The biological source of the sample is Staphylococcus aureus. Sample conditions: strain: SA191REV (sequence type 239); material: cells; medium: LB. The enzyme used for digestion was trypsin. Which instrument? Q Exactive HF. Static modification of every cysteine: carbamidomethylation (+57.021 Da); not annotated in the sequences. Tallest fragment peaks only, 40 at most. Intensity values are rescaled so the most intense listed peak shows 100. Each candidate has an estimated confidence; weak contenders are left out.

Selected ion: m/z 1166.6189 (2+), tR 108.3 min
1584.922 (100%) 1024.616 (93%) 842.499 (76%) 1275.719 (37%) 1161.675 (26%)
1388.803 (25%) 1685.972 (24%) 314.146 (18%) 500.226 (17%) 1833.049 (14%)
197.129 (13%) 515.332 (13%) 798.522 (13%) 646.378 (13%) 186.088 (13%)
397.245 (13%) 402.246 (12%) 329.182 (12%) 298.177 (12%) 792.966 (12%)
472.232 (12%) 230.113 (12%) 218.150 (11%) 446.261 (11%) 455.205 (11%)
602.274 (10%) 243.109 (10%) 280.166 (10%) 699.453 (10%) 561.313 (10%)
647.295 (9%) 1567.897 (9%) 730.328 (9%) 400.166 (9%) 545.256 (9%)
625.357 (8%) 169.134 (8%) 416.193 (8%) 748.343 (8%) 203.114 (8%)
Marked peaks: 169.13 is int. PV-CO, 186.09 is b3, 197.13 is int. PV, 243.11 is int. GGQ, 280.17 is int. TPV-H2O, 298.18 is int. TPV, 314.15 is b4, 402.25 is y4, 472.23 is a5, 500.23 is b5, 515.33 is y5, 561.31 is int. PVINH, 647.30 is b6, 699.45 is y7, 730.33 is b7-H2O, 748.34 is b7, 792.97 is y15^2, 798.52 is y8, 1024.62 is y10, 1161.68 is y11, 1275.72 is y12, 1388.80 is y13, 1567.90 is y15-NH3, 1584.92 is y15, 1685.97 is y16, 1833.05 is y17
Putative peptide: AGGQWFTPVINHPEVAILGIGR (high, 90%)
Chemical formula: C108H166N30O28; Theoretical neutral mass: 2331.2488 Da; Precursor error: -10.9 ppm; Explained intensity: 72%; Cleavages seen: 13 of 21; Neutral mass: 2331.223 Da